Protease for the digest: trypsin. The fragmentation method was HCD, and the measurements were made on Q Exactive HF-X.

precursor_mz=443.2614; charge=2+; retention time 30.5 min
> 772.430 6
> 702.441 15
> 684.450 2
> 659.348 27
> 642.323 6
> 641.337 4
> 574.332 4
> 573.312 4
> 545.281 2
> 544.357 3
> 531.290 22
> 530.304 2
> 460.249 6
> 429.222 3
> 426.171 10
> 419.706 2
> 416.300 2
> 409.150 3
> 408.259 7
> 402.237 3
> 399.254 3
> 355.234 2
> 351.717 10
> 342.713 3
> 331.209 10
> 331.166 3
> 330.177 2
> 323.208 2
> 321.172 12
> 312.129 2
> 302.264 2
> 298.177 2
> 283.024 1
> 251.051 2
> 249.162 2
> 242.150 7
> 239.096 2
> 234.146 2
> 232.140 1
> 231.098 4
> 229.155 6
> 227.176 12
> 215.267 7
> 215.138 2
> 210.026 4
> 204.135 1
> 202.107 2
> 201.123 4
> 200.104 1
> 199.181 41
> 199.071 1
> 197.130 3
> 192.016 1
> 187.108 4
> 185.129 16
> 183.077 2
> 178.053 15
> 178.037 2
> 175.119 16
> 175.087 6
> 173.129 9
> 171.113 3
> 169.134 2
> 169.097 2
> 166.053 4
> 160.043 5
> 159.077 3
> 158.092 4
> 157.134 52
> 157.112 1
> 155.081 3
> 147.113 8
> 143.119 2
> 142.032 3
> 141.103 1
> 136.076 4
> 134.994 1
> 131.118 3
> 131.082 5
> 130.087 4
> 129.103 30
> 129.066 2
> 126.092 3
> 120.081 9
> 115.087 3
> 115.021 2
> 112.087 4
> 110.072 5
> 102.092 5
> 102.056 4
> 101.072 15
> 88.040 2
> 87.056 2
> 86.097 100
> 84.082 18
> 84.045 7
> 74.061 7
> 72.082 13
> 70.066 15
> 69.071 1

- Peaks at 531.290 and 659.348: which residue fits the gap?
  With a residue mass of 128.059, glutamine (Q) matches the gap of 128.058.

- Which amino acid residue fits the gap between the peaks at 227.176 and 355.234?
  Here the gap is 128.058, a match for glutamine (Q) with its residue mass of 128.059.

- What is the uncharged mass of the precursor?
  The m/z less the proton mass (1.00728), all multiplied by 2, is 884.508 Da.

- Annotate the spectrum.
  175.119 y1
331.209 y3
460.249 y4
531.290 y5
659.348 y6
330.177 y6^2+
772.430 y7
227.176 b2
355.234 b3
158.092 y1-17
641.337 y6-18
642.323 y6-17
321.172 y6-18^2+
408.259 b4-18
199.181 a2
200.104 QA internal
242.150 LQ internal
72.082 Imm-V
84.045 Imm-E-18
86.097 Imm-L/I
101.072 Imm-Q
102.056 Imm-E
112.087 Imm-R-17

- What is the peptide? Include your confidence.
  ILQAEGVR
Estimated confidence: 99%